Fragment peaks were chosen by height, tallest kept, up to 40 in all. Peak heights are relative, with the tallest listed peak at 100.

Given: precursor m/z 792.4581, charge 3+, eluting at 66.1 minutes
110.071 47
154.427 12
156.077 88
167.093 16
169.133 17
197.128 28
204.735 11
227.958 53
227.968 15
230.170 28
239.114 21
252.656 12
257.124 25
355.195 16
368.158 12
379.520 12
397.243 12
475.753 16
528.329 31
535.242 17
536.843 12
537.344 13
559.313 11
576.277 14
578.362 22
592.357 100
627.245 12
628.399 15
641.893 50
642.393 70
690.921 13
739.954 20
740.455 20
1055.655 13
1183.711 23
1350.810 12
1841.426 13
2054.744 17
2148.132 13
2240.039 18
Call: [TMT6plex]-EK[TMT6plex]PIEQVPVLSPTIETH
ID confidence: 90%
PTMs: a TMT 6/10/11-plex tag on the N-terminus and a TMT 6/10/11-plex tag on K2
Precursor mass error: +0.5 ppm
Matched intensity: 62%
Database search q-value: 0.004
Protein's organism: Drosophila melanogaster
Observed mass: 2374.352 Da
Specificity: one end was not made by the enzyme
Residues whose order the peaks leave open: E1-E5, P8-V9, L10-E15
Peak labels:
110.071 47 H immonium
154.427 12 ?
156.077 88 y1
167.093 16 ?
169.133 17 int VP-CO
197.128 28 int VP
204.735 11 ?
227.958 53 ?
227.968 15 ?
230.170 28 tag ion
239.114 21 y2-H2O
252.656 12 ?
257.124 25 y2
355.195 16 ?
368.158 12 y3-H2O
379.520 12 ?
397.243 12 int PVLS
475.753 16 ?
528.329 31 b5++
535.242 17 ?
536.843 12 ?
537.344 13 ?
559.313 11 ?
576.277 14 ?
578.362 22 ?
592.357 100 b6++
627.245 12 ?
628.399 15 ?
641.893 50 b7++
642.393 70 b7++ isotope
690.921 13 ?
739.954 20 b9++
740.455 20 b9++ isotope
1055.655 13 b5
1183.711 23 b6
1350.810 12 ?
1841.426 13 ?
2054.744 17 ?
2148.132 13 ?
2240.039 18 ?

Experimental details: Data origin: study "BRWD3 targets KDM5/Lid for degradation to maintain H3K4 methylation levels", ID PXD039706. The sample was sourced from Drosophila melanogaster. Conditions of this sample: material: embryos; time: 18-24 h after egg laying; extract: anti-HA immunoprecipitation; mixed conditions: BRWD3-HA IP and Oregon-R control IP, 3 replicates each. Digestion: trypsin. Acquisition details: instrument Orbitrap Fusion, fragmentation HCD.